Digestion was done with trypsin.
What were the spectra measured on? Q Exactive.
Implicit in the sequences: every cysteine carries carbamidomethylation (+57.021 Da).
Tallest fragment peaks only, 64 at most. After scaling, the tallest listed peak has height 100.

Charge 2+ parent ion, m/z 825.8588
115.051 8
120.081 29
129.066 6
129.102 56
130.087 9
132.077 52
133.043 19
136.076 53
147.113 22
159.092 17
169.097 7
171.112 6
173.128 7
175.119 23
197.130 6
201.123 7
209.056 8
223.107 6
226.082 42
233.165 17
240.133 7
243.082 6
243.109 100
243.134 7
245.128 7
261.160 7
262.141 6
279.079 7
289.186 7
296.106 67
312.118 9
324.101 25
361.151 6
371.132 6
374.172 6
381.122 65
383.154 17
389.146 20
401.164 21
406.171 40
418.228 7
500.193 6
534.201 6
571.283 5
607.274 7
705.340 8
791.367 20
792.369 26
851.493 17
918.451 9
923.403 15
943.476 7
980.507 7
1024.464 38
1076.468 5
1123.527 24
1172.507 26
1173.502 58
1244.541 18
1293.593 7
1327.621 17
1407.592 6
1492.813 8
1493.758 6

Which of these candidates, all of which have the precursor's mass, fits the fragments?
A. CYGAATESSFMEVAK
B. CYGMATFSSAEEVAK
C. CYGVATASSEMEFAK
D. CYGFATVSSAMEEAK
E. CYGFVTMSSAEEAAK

E.

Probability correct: 0.99
Labelled peaks: Imm-F (120.08) | y1-H2O (129.10) | y1-NH3 (130.09) | a1 (133.04) | Imm-Y (136.08) | y1 (147.11) | y2-NH3 (201.12) | y3 (289.19) | a2 (296.11) | b2 (324.10) | b3 (381.12) | internal AEEA (401.16) | y4 (418.23) | y7 (705.34) | y8 (792.37) | y9 (923.40) | y10 (1024.46) | y11 (1123.53) | y13 (1327.62)